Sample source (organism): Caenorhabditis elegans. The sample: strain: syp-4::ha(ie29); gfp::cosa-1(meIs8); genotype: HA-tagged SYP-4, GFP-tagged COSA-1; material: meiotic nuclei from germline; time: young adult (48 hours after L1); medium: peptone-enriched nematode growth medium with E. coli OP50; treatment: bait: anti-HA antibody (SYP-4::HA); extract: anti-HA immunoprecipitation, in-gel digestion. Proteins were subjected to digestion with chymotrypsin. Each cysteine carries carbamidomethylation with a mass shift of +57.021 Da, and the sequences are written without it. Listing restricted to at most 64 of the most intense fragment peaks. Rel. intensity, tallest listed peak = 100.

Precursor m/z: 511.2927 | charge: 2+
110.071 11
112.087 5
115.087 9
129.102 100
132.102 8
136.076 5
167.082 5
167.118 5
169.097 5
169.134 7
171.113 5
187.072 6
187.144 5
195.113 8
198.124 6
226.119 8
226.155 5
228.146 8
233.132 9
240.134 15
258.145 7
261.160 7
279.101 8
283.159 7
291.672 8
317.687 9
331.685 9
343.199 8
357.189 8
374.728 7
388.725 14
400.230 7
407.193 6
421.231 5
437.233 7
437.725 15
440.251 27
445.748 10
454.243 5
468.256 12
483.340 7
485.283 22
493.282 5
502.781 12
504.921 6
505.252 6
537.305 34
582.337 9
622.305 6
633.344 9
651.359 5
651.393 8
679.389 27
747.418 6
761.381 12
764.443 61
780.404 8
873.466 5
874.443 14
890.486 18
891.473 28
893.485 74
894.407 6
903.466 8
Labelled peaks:
112.087	immonium R-NH3
132.102	y1
167.118	internal-PP-CO
195.113	internal-PP
228.146	internal-AR
240.134	b2-H2O
258.145	b2
283.159	b5-NH3++
291.672	b5++
331.685	b6-NH3++
343.199	y3
357.189	internal-EAR
388.725	b7++
437.233	b8-NH3++
440.251	y4
445.748	b8++
454.243	internal-EARP
468.256	b4-NH3
485.283	b4
502.781	parent-NH3++
537.305	y5
582.337	b5
651.393	a6
679.389	b6
747.418	y7-NH3
764.443	y7
873.466	b8-NH3
890.486	b8
893.485	y8
Top candidate: KEARPPPNL (secure)
Monoisotopic mass: 1020.5716 Da; Intensity explained: 55%